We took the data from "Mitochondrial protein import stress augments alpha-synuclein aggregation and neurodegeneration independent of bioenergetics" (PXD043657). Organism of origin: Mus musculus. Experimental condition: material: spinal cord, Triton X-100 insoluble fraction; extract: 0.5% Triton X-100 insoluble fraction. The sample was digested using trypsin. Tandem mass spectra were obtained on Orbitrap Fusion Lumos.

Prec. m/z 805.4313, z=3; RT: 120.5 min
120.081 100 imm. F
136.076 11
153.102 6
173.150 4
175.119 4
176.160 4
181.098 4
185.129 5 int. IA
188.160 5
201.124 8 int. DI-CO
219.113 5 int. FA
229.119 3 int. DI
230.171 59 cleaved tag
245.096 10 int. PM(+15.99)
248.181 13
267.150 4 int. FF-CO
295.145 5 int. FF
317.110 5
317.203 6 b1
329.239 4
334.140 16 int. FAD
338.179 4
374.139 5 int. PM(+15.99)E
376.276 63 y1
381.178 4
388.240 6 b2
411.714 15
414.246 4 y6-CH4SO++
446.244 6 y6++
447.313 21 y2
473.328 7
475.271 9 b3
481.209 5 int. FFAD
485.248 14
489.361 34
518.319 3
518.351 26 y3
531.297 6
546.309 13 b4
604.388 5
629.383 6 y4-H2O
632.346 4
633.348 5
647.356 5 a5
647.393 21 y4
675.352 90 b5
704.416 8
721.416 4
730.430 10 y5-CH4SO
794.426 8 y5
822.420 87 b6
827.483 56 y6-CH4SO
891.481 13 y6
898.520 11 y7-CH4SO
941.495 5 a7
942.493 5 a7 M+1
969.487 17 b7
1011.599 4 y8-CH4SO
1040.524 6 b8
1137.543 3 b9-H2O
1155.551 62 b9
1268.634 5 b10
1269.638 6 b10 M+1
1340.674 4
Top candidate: (+229.16)-SASAEFFADIALAPM(+15.99)EAAK(+229.16) (confident)
Chemical formula: C103[13C]8H174N22[15N]2O33S
Calculated mass: 2413.2605 Da
Error: +4.8 ppm
Intensity explained: 82%
Bonds covered: 16 of 18
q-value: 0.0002
Protein: Solute carrier family 25 member 3 (Slc25a3, Q8VEM8)
Residues: 164-182
Species: Mus musculus
Measured neutral mass: 2413.272 Da
Specificity: one end was not made by the enzyme